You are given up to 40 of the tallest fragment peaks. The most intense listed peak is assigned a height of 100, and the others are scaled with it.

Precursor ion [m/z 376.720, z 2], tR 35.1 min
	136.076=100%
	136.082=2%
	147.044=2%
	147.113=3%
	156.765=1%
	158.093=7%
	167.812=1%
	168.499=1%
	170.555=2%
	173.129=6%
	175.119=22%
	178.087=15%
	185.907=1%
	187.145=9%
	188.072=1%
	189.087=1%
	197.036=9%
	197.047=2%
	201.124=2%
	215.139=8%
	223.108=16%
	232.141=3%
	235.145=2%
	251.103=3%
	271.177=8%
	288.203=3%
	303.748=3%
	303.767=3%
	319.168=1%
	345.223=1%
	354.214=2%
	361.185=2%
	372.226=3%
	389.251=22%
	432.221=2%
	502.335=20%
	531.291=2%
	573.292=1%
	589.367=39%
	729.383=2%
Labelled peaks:
147.11 → y1
502.34 → y5
589.37 → y6
251.10 → b2
201.12 → y2-NH3
223.11 → a2
372.23 → int. SGKV
136.08 → immonium Y
Candidate: YSGKVAK [0.70] or other [0.30]
Observed mass: 751.425 Da

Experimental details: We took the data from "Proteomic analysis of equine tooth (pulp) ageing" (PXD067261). Biological source: Equus caballus. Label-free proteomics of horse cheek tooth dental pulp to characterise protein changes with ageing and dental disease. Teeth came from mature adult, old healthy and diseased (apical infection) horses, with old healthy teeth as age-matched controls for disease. The sample: material: dental pulp of cheek tooth; extract: guanidine hydrochloride extract. The proteins underwent trypsin digestion. Source instrument: Q Exactive HF.